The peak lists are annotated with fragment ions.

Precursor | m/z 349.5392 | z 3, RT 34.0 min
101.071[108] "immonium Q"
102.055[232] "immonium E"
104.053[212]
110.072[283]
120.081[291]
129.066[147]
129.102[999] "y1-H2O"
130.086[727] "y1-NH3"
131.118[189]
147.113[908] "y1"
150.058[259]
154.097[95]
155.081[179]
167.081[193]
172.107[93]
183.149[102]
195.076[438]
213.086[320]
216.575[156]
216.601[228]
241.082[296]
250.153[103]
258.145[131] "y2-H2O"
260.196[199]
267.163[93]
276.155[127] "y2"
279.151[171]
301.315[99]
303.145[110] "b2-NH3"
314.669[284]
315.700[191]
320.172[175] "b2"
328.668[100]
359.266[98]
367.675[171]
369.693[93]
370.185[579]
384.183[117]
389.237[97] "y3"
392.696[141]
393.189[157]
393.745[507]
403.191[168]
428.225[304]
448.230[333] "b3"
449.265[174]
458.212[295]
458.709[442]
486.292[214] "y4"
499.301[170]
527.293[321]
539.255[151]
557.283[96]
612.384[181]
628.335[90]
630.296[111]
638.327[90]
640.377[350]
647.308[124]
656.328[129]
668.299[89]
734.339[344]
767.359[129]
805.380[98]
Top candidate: YRQLPLEK (near certain, 99%)
Modified residues: none; Molecular formula: C48H79N13O13; Monoisotopic mass: 1045.5920 Da; Precursor mass error: +3.6 ppm; Intensity explained: 28%; Protein: Kelch-like protein 22 (Klhl22, Q99JN2); Location: 188-195; Precursor neutral mass: 1045.596 Da; Order not fixed by the main ion series: Y1-R2

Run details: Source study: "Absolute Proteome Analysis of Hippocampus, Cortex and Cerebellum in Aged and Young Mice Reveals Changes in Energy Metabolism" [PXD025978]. organism=Mus musculus. Sample conditions: strain: C57BL/10J; extract: SDS lysate, MED FASP LysC and trypsin digest. Peptides were produced with trypsin as the protease. The fragmentation method was HCD, and the measurements were made on Q Exactive HF.